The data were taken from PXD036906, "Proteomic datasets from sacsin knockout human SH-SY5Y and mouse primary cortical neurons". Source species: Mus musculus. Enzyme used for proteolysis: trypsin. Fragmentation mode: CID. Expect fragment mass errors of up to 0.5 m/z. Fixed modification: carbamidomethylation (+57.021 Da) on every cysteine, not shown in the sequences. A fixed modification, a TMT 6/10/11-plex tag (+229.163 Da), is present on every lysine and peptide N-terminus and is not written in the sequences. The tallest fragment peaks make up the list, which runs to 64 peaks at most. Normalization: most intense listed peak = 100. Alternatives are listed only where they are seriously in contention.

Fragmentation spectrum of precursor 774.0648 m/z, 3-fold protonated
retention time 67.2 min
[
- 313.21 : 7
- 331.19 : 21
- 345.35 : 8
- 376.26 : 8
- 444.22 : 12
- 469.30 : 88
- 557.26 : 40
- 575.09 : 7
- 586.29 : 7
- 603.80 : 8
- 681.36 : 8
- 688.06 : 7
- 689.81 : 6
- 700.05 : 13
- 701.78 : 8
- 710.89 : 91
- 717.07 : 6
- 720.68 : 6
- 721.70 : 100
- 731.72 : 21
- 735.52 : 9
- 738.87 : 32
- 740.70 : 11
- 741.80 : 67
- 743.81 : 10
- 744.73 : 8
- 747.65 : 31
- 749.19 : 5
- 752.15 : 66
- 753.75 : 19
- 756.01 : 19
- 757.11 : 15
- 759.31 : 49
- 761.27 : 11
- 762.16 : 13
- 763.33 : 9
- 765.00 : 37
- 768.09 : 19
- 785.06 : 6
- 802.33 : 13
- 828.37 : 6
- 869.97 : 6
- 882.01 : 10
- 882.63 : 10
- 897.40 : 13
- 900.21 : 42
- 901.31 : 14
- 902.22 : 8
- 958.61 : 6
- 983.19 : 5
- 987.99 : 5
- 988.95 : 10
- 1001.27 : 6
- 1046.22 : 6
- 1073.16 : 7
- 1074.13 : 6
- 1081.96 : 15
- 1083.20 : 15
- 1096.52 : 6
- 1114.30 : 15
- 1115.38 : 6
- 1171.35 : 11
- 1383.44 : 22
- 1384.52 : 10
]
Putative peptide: DVIPMDTLGPDGYATVDRR
Chance of being right: 99%
Formula: C97[13C]4H163N26[15N]O33S
Error: -0.3 ppm
Share of listed intensity explained: 44%
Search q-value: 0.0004
Neutral mass: 2319.173 Da
Peak labels:
y2 331.19
b2 444.22
y8^2 469.30
b3 557.26
y10^2 575.09
b9^2 586.29
y11^2 603.80
y13-H2O^2 701.78
y13^2 710.89
y6 717.07
b12^2 720.68
y14-H2O^2 759.31
b5 785.06
b13^2 802.33
y16^2 882.63
b6 900.21
b6 isotope 901.31
b7-H2O 983.19
y18^2 988.95
b7 1001.27
b8-H2O 1096.52
b8 1114.30
b8 isotope 1115.38
b9 1171.35
b11 1383.44
b11 isotope 1384.52